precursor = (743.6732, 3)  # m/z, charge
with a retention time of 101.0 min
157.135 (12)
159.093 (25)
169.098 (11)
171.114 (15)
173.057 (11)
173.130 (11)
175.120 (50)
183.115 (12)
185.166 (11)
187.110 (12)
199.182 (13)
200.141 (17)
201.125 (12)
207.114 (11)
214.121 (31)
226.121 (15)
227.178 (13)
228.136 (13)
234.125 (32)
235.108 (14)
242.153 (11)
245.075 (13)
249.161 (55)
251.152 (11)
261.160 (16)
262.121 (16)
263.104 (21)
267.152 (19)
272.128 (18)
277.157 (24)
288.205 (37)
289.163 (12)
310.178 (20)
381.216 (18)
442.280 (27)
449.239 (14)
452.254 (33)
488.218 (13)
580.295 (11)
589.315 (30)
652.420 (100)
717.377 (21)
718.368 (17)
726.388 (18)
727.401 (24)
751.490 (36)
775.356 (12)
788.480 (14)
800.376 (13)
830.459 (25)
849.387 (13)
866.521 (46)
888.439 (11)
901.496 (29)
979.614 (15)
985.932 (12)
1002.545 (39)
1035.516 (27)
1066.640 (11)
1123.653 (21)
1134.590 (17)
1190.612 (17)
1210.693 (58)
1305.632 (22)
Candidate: GDVNFFDEN(+0.98)GMTALQHAAYK (98%)
Monoisotopic mass: 2227.9844 Da | Intensity explained: 21% | Neutral mass: 2227.998 Da | Residues whose order the peaks leave open: G1-D2, N4-F6, D7-E8, G10-M11, Y19-K20
Fragment matches:
b2 173.057
b3 272.128
y2 310.178
y3 381.216
y4 452.254
y5 589.315
y6 717.377
y14(2+) 775.356
y7 830.459
y8 901.496
y9 1002.545
y11 1190.612
y12 1305.632

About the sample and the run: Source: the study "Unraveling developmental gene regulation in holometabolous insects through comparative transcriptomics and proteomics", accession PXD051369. Taxonomy: Bombyx mori. Sample conditions: material: whole animal; time: egg, freshly laid (white); stage: egg. Cleaved with trypsin. Fragmentation by HCD; spectra measured on Orbitrap Exploris 480.